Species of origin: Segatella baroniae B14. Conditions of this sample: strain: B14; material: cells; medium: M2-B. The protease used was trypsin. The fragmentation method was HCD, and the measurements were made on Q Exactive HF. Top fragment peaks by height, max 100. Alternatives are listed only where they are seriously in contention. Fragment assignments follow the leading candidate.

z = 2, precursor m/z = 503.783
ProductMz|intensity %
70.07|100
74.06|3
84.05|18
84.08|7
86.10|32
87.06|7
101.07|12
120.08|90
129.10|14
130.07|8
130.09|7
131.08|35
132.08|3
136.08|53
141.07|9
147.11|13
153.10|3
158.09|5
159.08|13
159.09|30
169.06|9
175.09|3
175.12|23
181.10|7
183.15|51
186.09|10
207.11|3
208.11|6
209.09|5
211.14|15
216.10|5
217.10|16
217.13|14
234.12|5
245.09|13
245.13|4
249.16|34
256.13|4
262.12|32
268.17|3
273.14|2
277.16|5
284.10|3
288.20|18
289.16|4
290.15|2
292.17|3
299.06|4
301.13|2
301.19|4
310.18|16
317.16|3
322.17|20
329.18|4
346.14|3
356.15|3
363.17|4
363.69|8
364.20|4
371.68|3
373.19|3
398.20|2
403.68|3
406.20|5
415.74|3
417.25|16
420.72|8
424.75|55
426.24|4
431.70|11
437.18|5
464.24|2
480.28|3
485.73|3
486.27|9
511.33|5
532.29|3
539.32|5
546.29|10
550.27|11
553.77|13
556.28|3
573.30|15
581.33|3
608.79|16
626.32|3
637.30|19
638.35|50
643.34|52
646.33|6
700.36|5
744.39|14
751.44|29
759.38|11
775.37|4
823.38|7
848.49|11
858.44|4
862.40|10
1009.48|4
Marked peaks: 147.11 y1 +K | 310.18 y2 +Y | 480.28 y4 +GI | 581.33 y5 +T | 638.35 y6 +G | 751.44 y7 +L | 848.49 y8 +P | 424.75 y8 2+ | 159.08 b2 +SA | 256.13 b3 +P | 426.24 b5 +LG | 129.10 y1-H2O | 130.09 y1-NH3 | 292.17 y2-H2O | 415.74 y8-H2O 2+ | 141.07 b2-H2O | 131.08 a2 | 216.10 int GTG | 268.17 int PLG | 329.18 int LGTG | 539.32 int PLGTGI | 70.07 imm. P | 74.06 imm. T | 84.08 imm. K-NH3 | 86.10 imm. L/I | 136.08 imm. Y
Interpretation: SAPLGTGIYK
How sure: near certain, 99%
Chemical formula: C46H75N11O14; Bonds covered: 7 of 9; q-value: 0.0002; Protein: Branched-chain-amino-acid aminotransferase (ilvE, D8DVK1); Position in protein: 174-183; Neutral mass: 1005.551 Da
Probably co-isolated: FNTPEELR (2+, m/z 503.25): 175.12 y1 | 262.12 b2 | 288.20 y2 | 363.17 b3 | 546.29 y4 | 643.34 y5 | 744.39 y6 | 858.44 y7